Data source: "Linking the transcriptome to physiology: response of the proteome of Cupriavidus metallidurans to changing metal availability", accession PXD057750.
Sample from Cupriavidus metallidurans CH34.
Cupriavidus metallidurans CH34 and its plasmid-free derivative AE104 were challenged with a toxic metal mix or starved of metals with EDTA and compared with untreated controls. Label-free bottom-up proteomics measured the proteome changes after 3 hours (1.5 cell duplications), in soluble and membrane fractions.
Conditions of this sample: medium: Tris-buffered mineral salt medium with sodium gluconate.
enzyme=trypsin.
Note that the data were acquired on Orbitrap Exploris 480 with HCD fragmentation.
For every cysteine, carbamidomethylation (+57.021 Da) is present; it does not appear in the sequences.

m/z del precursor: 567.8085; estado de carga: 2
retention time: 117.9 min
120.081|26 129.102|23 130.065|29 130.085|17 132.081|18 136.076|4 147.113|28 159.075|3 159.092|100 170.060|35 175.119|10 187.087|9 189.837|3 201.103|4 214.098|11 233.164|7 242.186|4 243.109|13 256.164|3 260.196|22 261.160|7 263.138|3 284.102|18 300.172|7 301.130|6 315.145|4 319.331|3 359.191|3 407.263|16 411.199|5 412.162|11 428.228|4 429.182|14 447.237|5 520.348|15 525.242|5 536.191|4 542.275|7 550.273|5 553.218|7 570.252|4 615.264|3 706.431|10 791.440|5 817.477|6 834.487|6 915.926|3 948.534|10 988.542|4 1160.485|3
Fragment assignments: y(1) at 147.11, y(2) at 260.20, y(3) at 407.26, y(4) at 520.35, y(5) at 706.43, y(6) at 834.49, y(7) at 948.53, b(2) at 301.13, b(3) at 429.18, b(4) at 615.26, y(1)-H2O at 129.10, y(1)-NH3 at 130.09, y(2)-H2O at 242.19, b(2)-NH3 at 284.10, b(3)-NH3 at 412.16, internal LF-CO at 233.16, internal NQ at 243.11, internal LF at 261.16, internal WL at 300.17, internal QW at 315.15, internal QWL at 428.23, internal WLF at 447.24, internal NQWL at 542.28, imm. F at 120.08, imm. W at 159.09
Best match: WNQWLFLK (0.99)
PTMs: none
Elemental formula: C58H79N13O11
Mass error: +0.2 ppm
Share of listed intensity explained: 67%
Taxon: Cupriavidus metallidurans